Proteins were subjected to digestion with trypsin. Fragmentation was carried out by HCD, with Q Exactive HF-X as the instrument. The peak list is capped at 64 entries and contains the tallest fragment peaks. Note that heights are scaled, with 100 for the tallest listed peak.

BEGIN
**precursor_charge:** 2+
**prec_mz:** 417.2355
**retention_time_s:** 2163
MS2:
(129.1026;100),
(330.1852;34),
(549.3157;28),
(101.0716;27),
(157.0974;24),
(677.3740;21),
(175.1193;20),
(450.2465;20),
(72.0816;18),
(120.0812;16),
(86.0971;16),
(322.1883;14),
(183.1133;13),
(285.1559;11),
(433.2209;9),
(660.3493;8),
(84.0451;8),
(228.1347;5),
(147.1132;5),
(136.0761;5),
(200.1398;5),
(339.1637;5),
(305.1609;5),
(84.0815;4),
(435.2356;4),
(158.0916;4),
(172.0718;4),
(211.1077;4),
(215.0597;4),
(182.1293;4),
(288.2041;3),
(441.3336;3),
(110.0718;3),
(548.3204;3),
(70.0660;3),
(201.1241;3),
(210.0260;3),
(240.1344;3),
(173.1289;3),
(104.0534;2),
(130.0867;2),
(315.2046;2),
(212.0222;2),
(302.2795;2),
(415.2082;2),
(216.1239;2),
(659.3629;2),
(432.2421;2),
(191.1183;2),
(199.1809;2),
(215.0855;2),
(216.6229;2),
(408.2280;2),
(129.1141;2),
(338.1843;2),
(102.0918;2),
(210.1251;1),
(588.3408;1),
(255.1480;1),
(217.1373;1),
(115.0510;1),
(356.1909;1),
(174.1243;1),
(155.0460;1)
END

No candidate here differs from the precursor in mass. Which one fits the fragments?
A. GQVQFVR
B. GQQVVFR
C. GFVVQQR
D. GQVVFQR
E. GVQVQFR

Answer: E (GVQVQFR).

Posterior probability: 98%
Fragment annotation:
  72.0816 V immonium
  84.0451 Q-NH3 immonium
  101.0716 Q immonium
  120.0812 F immonium
  129.1026 a2
  129.1141 R immonium
  157.0974 b2
  158.0916 y1-NH3
  175.1193 y1
  200.1398 int(VQ-CO)
  228.1347 int(VQ)
  285.1559 b3
  305.1609 y2-NH3
  322.1883 y2
  356.1909 int(QVQ)
  408.2280 parent-H2O²⁺
  433.2209 y3-NH3
  450.2465 y3
  549.3157 y4
  660.3493 y5-NH3
  677.3740 y5